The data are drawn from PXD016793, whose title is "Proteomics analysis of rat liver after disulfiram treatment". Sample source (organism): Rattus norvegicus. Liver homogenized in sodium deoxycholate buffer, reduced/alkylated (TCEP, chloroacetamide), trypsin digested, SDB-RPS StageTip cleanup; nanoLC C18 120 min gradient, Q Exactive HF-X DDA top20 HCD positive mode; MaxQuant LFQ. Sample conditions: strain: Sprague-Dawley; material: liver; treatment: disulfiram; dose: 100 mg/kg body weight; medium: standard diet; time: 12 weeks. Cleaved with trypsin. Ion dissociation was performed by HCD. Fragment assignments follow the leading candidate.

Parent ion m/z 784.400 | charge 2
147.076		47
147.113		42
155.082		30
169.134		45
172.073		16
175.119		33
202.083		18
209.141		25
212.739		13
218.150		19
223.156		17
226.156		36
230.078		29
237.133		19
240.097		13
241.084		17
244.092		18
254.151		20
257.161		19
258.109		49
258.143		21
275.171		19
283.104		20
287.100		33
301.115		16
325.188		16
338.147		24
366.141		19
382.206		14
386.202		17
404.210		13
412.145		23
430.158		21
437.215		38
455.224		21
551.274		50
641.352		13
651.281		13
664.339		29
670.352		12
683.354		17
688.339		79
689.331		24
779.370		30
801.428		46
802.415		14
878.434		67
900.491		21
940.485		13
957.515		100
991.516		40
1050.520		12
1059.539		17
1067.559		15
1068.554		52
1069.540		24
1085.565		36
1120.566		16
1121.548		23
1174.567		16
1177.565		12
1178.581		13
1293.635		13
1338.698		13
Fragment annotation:
y1 +K: 147.113
y2 +Q: 275.171
y3 +E: 404.210
y4 +F: 551.274
y5 +H: 688.339
y6 +I: 801.428
y7 +V: 900.491
y8 +G: 957.515
y9 +Q: 1085.565
y11²⁺ +PV: 641.352
y12 +G: 1338.698
b2 +[Carbamidomethyl]-GD: 230.078
b3 +G: 287.100
b12: 1293.635
y2-H2O: 257.161
y2-NH3: 258.143
y3-H2O: 386.202
y8-NH3: 940.485
y9-H2O: 1067.559
y9-NH3: 1068.554
b4-H2O: 366.141
b7-NH3: 651.281
a2: 202.083
GP internal: 155.082
EQ-H2O internal: 240.097
GPV internal: 254.151
EQ internal: 258.109
PVQ internal: 325.188
GPVQ internal: 382.206
Assignment: [Carbamidomethyl]-GDGPVQGVIHFEQK
Confidence: uncertain
Competing matches: GD[Carbamidomethyl]GPVQGVIHFEQK [outside chance]
Precursor neutral mass: 1566.785 Da